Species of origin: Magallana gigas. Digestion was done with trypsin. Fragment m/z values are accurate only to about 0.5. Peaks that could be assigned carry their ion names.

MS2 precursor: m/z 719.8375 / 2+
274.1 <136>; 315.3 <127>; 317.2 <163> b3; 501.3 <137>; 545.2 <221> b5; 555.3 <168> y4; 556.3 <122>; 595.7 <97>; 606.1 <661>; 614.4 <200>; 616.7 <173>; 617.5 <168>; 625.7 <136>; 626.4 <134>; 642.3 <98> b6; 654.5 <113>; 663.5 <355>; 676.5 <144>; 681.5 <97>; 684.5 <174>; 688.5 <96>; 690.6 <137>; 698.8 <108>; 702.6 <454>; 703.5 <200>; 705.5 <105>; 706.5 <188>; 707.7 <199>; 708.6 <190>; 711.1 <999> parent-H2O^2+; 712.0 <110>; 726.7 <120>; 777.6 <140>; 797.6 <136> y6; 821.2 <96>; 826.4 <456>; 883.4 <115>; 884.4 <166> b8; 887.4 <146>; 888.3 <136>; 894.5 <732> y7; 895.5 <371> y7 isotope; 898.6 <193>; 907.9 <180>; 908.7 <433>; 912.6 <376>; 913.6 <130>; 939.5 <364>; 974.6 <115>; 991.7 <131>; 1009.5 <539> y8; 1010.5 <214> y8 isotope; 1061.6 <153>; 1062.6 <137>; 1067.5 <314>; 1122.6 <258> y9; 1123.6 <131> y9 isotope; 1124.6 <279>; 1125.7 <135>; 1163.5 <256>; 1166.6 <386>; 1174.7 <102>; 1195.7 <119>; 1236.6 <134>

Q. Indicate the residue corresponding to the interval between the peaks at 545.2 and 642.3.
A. For a gap of 97.1, the match is proline (P), with residue mass 97.1.

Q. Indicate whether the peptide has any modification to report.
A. Yes. Reportable: carbamidomethylation on C9.

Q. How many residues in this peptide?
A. 12 residues.

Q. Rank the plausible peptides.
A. GMQIDPEIC(cam)FTK, probability 99%